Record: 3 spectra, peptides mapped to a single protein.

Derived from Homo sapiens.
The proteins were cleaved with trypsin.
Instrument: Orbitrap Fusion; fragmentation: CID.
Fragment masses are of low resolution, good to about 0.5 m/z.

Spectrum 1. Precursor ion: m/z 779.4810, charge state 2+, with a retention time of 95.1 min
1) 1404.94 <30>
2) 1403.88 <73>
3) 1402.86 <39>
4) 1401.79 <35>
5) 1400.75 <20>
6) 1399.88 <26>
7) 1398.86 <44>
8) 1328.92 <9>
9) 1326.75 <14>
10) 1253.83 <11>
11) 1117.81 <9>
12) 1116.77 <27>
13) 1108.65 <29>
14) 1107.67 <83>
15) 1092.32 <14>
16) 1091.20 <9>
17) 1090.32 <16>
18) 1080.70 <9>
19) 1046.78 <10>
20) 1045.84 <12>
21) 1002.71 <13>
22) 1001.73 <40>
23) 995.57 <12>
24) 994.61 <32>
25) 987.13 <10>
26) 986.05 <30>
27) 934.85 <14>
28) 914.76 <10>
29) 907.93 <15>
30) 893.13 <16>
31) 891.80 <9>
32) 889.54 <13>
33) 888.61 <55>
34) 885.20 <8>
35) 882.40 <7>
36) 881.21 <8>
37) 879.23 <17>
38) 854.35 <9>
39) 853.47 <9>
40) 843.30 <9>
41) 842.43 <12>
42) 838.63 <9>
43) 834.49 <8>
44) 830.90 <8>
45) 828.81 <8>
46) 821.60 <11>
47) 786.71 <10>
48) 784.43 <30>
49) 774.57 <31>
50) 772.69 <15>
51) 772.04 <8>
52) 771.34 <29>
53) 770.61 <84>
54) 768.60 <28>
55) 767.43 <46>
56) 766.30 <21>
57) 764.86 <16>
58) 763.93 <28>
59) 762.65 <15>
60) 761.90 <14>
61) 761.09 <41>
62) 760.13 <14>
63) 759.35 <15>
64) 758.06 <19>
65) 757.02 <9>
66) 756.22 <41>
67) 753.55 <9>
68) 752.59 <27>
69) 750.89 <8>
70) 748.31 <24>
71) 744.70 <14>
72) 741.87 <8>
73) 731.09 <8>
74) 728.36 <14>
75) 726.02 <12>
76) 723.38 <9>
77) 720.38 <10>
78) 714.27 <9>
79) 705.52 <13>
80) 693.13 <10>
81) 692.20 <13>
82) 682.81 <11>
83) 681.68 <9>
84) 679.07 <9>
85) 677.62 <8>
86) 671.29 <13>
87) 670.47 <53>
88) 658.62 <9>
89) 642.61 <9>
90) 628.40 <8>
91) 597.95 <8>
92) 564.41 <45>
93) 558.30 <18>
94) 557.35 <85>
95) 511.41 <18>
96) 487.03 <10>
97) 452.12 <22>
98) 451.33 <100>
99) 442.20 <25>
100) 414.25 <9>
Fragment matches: a1 = 414.25, b1 = 442.20, y1 = 451.33, b2 = 557.35, b2 isotope = 558.30, y2 = 564.41, b3 = 670.47, b3 isotope = 671.29, y3 = 677.62, b4-NH3 = 767.43, b4-NH3 isotope = 768.60, parent-H2O^2+ = 770.61, y4 = 774.57, b4 = 784.43, y5 = 888.61, y5 isotope = 889.54, b6 = 994.61, b6 isotope = 995.57, y6 = 1001.73, y6 isotope = 1002.71, b7 = 1107.67, b7 isotope = 1108.65, y7 = 1116.77, y7 isotope = 1117.81
Shortlist: {"(tmtpro)-HDLNPLIK(tmtpro)": 0.99}

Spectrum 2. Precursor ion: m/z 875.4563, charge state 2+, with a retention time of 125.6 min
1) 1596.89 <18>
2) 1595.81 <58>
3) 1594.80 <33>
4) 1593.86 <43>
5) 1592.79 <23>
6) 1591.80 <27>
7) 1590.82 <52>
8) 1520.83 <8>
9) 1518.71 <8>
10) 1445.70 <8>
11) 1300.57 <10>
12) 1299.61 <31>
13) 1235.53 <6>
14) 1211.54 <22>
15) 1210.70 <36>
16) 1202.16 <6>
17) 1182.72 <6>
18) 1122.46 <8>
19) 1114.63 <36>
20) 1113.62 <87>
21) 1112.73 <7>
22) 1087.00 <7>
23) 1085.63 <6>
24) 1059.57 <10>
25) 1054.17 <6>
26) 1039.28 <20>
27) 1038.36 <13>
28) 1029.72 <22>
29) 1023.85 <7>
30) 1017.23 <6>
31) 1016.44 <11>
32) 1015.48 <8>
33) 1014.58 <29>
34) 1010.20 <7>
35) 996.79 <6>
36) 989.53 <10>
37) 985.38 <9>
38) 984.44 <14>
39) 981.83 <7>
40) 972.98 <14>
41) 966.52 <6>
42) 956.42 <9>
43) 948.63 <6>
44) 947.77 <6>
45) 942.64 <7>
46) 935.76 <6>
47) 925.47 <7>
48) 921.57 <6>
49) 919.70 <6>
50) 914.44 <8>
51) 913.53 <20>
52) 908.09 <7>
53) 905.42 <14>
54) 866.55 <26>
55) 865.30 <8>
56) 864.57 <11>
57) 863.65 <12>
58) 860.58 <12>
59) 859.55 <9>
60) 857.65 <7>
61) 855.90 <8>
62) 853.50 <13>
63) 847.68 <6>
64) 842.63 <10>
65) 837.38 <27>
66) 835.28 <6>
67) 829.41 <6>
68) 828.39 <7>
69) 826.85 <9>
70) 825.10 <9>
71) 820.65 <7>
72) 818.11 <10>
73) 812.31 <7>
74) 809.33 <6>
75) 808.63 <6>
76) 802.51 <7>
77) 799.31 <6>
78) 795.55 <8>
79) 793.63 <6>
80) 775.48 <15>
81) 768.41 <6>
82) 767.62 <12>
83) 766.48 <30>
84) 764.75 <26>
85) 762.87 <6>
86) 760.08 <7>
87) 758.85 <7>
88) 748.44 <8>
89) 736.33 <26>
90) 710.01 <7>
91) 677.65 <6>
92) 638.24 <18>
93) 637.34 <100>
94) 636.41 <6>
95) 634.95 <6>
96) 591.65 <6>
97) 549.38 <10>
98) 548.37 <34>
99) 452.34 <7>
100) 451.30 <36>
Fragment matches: y1 = 451.30, y1 isotope = 452.34, y6-H2O^2+ = 548.37, b3 or y2 = 637.34, b4 = 736.33, y3-H2O = 748.44, y3 = 766.48, y3 isotope = 767.62, b5 = 837.38, parent-H2O^2+ = 866.55, y4 = 913.53, y4 isotope = 914.44, b6-H2O = 966.52, b6 = 984.44, b6 isotope = 985.38, y5 = 1014.58, y5 isotope = 1015.48, y6 = 1113.62, y6 isotope = 1114.63, b8 = 1299.61, b8 isotope = 1300.57
Shortlist: {"(tmtpro)-GC(cam)DVTFEWK(tmtpro)": 0.99}

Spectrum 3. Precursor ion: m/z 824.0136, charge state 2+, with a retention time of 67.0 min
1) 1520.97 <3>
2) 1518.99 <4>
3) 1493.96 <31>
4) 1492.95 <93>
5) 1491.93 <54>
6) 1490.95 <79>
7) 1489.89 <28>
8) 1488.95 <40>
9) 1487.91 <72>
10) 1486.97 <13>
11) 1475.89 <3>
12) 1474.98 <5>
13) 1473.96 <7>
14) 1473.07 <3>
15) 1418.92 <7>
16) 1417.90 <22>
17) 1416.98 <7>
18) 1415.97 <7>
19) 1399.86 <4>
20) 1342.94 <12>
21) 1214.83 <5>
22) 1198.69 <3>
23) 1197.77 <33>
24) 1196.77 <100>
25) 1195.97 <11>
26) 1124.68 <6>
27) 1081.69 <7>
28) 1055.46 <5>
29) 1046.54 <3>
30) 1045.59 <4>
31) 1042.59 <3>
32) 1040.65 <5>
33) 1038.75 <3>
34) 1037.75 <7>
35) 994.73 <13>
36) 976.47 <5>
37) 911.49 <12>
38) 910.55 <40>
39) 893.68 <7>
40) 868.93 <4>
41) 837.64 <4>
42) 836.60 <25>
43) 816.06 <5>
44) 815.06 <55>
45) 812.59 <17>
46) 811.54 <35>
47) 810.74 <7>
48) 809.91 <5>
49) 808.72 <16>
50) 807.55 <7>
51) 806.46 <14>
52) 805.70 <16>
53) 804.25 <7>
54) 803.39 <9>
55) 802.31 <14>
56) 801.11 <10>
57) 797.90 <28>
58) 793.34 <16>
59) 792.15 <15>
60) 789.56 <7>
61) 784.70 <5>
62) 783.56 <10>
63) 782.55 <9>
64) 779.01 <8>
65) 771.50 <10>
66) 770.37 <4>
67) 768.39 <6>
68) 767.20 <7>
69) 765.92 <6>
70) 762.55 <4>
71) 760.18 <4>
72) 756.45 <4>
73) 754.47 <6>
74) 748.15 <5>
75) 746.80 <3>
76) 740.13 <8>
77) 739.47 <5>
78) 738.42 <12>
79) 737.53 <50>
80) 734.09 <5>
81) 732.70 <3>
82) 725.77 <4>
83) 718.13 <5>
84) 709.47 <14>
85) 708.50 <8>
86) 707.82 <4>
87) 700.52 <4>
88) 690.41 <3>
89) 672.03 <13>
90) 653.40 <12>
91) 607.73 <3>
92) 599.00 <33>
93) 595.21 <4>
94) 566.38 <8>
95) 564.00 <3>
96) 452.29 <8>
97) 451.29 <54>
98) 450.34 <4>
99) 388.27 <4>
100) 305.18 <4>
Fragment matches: y1 = 451.29, y1 isotope = 452.29, y2 = 566.38, b6^2+ = 599.00, y3 = 653.40, a1 = 709.47, b1 = 737.53, b1 isotope = 738.42, y4 = 754.47, a2 = 808.72, y5 = 811.54, y5 isotope = 812.59, parent-H2O^2+ = 815.06, b2 = 836.60, b2 isotope = 837.64, b3 = 893.68, y6 = 910.55, y6 isotope = 911.49, b4 = 994.73, b5 = 1081.69, b6 = 1196.77, b6 isotope = 1197.77
Shortlist: {"(tmtpro)-K(tmtpro)VGTSDK(tmtpro)": 0.95}

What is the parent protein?
Cation-independent mannose-6-phosphate receptor (IGF2R, P11717).